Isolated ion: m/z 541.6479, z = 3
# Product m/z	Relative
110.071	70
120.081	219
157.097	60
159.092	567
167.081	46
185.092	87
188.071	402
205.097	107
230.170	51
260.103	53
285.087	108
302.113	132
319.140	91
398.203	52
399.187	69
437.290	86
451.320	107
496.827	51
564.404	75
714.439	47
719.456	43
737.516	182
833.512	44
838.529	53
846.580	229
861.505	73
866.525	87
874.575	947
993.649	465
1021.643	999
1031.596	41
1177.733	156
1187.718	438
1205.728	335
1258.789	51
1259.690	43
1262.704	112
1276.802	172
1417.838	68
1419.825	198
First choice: [+304.2071]-K[+304.2071]HFPSVNW
P(correct): 99%
Calculated mass: 1621.9226 Da | Precursor error: -0.4 ppm | Share of listed intensity explained: 72% | Cleavages seen: 6 of 7 | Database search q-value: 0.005 | Stretches of unproven order: P4-S5
Ion assignments: y1+ 205.097, y2+ 319.140, b1+ 737.516, b2+ 874.575, b3+ 1021.643, b5+ 1205.728, y2-NH3+ 302.113, b5-H2O+ 1187.718, a2+ 846.580, a3+ 993.649, a5+ 1177.733, int PS-CO 157.097, int PS-H2O 167.081, int PS 185.092, int PSVN 398.203, imm. H 110.071, imm. F 120.081, imm. W 159.092

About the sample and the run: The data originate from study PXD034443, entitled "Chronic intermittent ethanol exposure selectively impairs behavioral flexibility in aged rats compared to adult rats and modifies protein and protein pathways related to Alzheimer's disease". This sample is of Rattus norvegicus origin. Sample conditions: material: hippocampus; time: young adult (8 weeks old at start); tmt mix: ethanol gavage and water gavage rats; fraction: 17. Proteins were cut into peptides with trypsin. The instrument was Q Exactive HF.